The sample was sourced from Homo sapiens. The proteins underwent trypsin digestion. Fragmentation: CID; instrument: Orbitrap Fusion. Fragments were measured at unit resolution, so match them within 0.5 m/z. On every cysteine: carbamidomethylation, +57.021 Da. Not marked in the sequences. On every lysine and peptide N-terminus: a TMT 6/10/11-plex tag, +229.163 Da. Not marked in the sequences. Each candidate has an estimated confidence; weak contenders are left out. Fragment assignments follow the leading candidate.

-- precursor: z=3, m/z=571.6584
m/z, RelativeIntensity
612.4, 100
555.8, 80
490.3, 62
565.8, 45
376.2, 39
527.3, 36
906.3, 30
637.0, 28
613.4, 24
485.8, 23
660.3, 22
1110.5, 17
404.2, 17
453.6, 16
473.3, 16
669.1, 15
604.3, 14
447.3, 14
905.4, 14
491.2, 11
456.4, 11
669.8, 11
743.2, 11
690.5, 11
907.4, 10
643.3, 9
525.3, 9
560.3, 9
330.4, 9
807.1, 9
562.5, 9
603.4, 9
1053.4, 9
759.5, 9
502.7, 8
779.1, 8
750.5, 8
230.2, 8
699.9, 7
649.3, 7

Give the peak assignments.
376.2 is y1 | 490.3 is y2 | 603.4 is y3 | 660.3 is y4 | 404.2 is y5++ | 759.5 is b5 | 906.3 is b6 | 453.6 is b6++ | 1053.4 is b7 | 527.3 is b7++ | 1110.5 is b8 | 555.8 is b8++ | 612.4 is b9++ | 669.8 is b10++ | 473.3 is y2-NH3 | 643.3 is y4-NH3 | 565.8 is precursor-H2O+++ | 491.2 is y2 isotope | 907.4 is b6 isotope

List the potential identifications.
IESEAFFGLNK (prob. 0.99)